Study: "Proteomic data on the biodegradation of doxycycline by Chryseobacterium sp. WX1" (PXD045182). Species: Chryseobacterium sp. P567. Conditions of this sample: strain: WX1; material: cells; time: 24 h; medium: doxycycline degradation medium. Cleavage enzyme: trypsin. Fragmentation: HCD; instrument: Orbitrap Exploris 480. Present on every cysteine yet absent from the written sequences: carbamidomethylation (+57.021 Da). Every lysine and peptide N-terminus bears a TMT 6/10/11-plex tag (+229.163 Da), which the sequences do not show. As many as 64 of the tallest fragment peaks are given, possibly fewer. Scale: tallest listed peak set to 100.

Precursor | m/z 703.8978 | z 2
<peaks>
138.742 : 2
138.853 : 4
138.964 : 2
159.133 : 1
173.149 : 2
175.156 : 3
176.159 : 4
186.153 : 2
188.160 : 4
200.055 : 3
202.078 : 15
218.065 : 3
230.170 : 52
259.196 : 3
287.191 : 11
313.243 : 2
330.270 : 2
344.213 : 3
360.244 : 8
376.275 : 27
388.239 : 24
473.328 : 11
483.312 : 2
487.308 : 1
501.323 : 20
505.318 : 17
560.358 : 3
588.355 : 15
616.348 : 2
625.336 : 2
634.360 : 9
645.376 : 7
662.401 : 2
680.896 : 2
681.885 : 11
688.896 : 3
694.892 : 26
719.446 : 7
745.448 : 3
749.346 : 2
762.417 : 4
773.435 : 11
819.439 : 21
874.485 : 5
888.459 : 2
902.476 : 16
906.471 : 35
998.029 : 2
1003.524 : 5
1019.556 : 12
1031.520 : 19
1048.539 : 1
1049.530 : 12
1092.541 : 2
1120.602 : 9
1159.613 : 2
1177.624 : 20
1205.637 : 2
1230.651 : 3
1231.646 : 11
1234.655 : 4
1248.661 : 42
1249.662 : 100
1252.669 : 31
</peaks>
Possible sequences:
- GTISGQEEK (0.99)
Elemental formula: C54[13C]8H105N13[15N]2O21 | Error: -0.6 ppm | Protein: Elongation factor G (fusA, A0A1Z3W7D5) | Observed mass: 1405.781 Da | Order not fixed by the main ion series: none
Fragment matches: y1 +K (376.275); y2 +E (505.318); y3 +E (634.360); y4 +Q (762.417); y5 +G (819.439); y6 +S (906.471); y7 +I (1019.556); y8 +T (1120.602); b1 +G (287.191); b2 +T (388.239); b3 +I (501.323); b4 +S (588.355); b5 +G (645.376); b6 +Q (773.435); b7 +E (902.476); b8 +E (1031.520); y2-H2O (487.308); y3-H2O (616.348); y6-H2O (888.459); b3-H2O (483.312); a1 (259.196); a2 (360.244); a3 (473.328); a4 (560.358); a7 (874.485); a8 (1003.524); p-H2O 2+ (694.892); cleaved tag (230.170)